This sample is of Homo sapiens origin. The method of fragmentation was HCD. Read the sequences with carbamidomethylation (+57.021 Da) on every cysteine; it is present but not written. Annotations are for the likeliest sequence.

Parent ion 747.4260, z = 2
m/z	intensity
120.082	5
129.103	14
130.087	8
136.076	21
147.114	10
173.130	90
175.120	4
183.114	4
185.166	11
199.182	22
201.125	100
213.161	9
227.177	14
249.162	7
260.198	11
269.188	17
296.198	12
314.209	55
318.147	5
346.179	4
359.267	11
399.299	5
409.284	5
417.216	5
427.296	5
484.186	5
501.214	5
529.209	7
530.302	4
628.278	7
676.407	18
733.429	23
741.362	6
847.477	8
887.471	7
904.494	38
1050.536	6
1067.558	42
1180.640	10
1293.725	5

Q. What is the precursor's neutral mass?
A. 1492.837 Da, calculated as (m/z − 1.00728) × 2.

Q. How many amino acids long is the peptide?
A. It has 14 residues.

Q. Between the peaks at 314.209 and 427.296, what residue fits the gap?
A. The step is 113.087; leucine or isoleucine (L/I) has residue mass 113.084 and matches it.

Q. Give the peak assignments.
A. y1 147.114, y2 260.198, y3 359.267, y6 676.407, y7 733.429, y8 847.477, y9 904.494, y10 1067.558, y11 1180.640, y12 1293.725, b2 201.125, b3 314.209, b4 427.296, y1-H2O 129.103, y1-NH3 130.087, y9-NH3 887.471, y10-NH3 1050.536, b2-H2O 183.114, b3-H2O 296.198, b4-H2O 409.284, a2 173.130, a4 399.299, int. VL-CO 185.166, int. LL-CO 199.182, int. VL 213.161, int. LL 227.177, int. PGY 318.147, int. PGYV 417.216, int. PGYVL 530.302, immonium Y 136.076

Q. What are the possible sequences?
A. TVLLYGNGPGYVLK
Assignment confidence: secure, 99%
Other possibilities: none found